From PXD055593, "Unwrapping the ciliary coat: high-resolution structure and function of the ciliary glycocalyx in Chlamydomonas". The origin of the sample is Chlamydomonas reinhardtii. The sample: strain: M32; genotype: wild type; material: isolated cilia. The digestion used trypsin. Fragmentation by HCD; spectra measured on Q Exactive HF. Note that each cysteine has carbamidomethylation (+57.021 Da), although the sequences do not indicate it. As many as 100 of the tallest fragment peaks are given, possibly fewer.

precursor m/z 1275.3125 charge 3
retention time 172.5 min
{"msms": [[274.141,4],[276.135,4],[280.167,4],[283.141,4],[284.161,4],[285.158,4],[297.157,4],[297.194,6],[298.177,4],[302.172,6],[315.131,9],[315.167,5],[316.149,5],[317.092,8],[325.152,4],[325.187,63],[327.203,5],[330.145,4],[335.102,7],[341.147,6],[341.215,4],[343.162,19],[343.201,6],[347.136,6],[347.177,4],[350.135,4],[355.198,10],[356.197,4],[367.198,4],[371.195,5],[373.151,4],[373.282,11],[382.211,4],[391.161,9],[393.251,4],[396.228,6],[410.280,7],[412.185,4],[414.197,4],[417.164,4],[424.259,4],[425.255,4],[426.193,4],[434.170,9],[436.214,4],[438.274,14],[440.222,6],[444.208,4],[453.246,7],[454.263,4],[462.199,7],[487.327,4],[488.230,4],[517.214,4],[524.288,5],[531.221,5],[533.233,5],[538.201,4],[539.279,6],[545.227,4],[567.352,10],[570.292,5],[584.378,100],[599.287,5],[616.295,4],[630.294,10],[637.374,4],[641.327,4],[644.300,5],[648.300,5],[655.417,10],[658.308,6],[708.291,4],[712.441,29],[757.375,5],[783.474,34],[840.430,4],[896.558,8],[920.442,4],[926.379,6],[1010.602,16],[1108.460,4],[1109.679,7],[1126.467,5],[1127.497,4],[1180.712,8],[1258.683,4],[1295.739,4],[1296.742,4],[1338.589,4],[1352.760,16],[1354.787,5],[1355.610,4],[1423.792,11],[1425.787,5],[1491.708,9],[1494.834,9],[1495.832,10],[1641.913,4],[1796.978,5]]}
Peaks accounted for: 584.38: y_5 | 325.19: PNL internal | 783.47: y_8 | 712.44: y_7 | 343.16: VDQ internal | 1010.60: y_10 | 1352.76: y_14 | 438.27: PNLL internal | 373.28: y_3 | 1423.79: y_15 | 630.29: b_6-18 | 1495.83: y_16 13C | 655.42: y_6 | 567.35: y_5-17 | 391.16: DQF internal | 315.13: AAGD internal | 1494.83: y_16 | 434.17: SSCV internal | 1180.71: y_12 | 317.09: SSC-18 internal | 896.56: y_9 | 335.10: SSC internal | 462.20: DQFA internal | 1109.68: y_11 | 302.17: b_3 | 343.20: TQL internal | 396.23: APNL internal | 371.20: b_4-18 | 648.30: b_6 | 1126.47: b_10 | 316.15: TVD internal | 531.22: b_5-18 | 327.20: VNI internal | 276.14: QF internal | 285.16: AVN internal | 350.14: YDA internal | 487.33: y_4 | 444.21: TVDQ internal | 417.16: DAET internal | 297.16: AGAP internal | 1108.46: b_10-18 | 283.14: APN internal | 284.16: b_3-18 | 1296.74: y_13 13C | 274.14: TAT internal | 1295.74: y_13 | 538.20: CVYD internal | 356.20: NIAG internal | 1641.91: y_17
Shortlist:
  TISSCVYDAETQLVTATVDQFAAGDAVNIAGAPNLLK (0.99)
Modified residues: only the fixed ones | Formula: C166H267N43O58S | Matched intensity: 69% | Backbone bonds with an ion: 18 of 36 | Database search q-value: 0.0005 | Order not fixed by the main ion series: T1-S3, S4-V6, Y7-E10, T11-Q20, L35-K37